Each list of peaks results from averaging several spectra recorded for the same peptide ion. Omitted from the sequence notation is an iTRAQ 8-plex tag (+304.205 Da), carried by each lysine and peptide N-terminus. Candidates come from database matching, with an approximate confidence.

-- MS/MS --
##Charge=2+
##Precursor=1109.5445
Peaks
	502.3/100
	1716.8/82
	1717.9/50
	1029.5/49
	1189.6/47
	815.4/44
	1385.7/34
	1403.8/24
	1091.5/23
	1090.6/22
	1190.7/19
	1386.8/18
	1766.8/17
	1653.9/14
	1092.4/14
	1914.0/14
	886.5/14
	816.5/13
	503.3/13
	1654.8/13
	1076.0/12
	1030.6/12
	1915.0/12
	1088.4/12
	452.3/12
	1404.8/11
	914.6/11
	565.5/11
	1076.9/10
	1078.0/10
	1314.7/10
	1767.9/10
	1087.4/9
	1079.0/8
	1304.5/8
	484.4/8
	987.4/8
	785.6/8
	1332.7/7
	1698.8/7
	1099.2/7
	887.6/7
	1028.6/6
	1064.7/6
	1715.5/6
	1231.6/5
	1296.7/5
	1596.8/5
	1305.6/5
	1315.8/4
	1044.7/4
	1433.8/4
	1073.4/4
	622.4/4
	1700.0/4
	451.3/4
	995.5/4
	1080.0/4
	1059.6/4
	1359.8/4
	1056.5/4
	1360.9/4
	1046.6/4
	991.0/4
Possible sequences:
* FLGYEDTTTAPTDPTER, confident, 99%
Theoretical neutral mass: 2217.0744 Da
Cleavages seen: 11 of 16
Organism: Arabidopsis thaliana
Residues the ladder does not order: P11-D13, P14-T15, E16-R17
Explained peaks: b1 at 452.3 | y4-H2O at 484.4 | y4 at 502.3 | y4 iso1 at 503.3 | b2 at 565.5 | b3 at 622.4 | b4 at 785.6 | y7 at 815.4 | y7 iso1 at 816.5 | y8 at 886.5 | y8 iso1 at 887.6 | b5 at 914.6 | y9 at 987.4 | b6 at 1029.5 | b6 iso1 at 1030.6 | y11 at 1189.6 | y11 iso1 at 1190.7 | b8 at 1231.6 | y12 at 1304.5 | y12 iso1 at 1305.6 | b9-H2O at 1314.7 | b9-H2O iso1 at 1315.8 | b9 at 1332.7 | b10-H2O at 1385.7 | b10-H2O iso1 at 1386.8 | b10 at 1403.8 | b10 iso1 at 1404.8 | y14 at 1596.8 | y15 at 1653.9 | y15 iso1 at 1654.8 | b13-H2O at 1698.8 | b13-H2O iso1 at 1700.0 | b13 at 1716.8 | b13 iso1 at 1717.9 | y16 at 1766.8 | y16 iso1 at 1767.9 | b15 at 1915.0

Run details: The specimen is from Arabidopsis thaliana. Peptides were fragmented with CID. Fragment masses are of low resolution, good to about 0.5 m/z.